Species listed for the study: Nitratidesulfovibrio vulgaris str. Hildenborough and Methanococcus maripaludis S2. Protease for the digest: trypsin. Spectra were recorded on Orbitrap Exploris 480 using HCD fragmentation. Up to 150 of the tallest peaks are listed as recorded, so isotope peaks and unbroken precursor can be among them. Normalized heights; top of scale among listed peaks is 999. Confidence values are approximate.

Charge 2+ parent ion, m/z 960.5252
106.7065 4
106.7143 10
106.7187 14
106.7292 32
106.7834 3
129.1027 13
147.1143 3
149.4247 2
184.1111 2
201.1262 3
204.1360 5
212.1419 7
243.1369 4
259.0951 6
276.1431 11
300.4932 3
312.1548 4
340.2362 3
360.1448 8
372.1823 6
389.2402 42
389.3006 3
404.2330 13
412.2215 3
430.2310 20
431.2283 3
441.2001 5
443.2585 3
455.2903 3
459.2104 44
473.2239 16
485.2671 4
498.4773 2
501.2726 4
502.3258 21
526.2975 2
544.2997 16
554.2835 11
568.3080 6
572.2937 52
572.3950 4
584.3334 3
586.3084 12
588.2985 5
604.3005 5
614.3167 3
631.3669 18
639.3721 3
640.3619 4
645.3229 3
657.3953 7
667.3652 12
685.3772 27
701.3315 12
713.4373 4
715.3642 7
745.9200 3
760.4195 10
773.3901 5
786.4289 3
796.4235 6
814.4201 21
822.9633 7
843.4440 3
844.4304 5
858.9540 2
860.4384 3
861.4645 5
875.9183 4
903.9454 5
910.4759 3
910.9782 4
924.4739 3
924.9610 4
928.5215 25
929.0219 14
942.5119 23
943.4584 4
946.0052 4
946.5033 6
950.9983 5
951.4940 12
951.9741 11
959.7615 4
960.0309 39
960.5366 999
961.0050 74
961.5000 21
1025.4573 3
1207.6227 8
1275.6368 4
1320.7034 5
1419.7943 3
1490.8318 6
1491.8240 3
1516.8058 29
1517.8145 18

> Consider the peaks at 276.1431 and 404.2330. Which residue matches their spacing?
The observed gap, 128.0899, agrees with the residue mass of lysine (K), 128.0950.

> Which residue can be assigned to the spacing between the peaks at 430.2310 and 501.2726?
The interval measures 71.0416 and matches alanine (A), residue mass 71.0371.

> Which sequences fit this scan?
M(ox)KKPVISYIAGQSAPEGK, confident, 99%

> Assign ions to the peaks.
129.1027 = y1-H2O | 147.1143 = y1 | 204.1360 = y2 | 212.1419 = b2-CH4SO | 276.1431 = b2 | 340.2362 = b3-CH4SO | 404.2330 = b3 | 412.2215 = y4-H2O | 430.2310 = y4 | 501.2726 = y5 | 588.2985 = y6 | 604.3005 = y12^2 | 713.4373 = b6 | 745.9200 = b14^2 | 773.3901 = y8 | 822.9633 = y16^2 | 844.4304 = y9 | 858.9540 = b16^2 | 928.5215 = prec-CH4SO^2 | 929.0219 = prec-CH4SO^2 13C | 946.5033 = b8-NH3 | 951.4940 = prec-H2O^2 | 1207.6227 = y12 | 1320.7034 = y13 | 1419.7943 = b13 | 1490.8318 = b14 | 1491.8240 = b14 13C | 1516.8058 = y15 | 1517.8145 = y15 13C

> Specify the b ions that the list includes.
b2, b3, b6, b13, b14 and b16.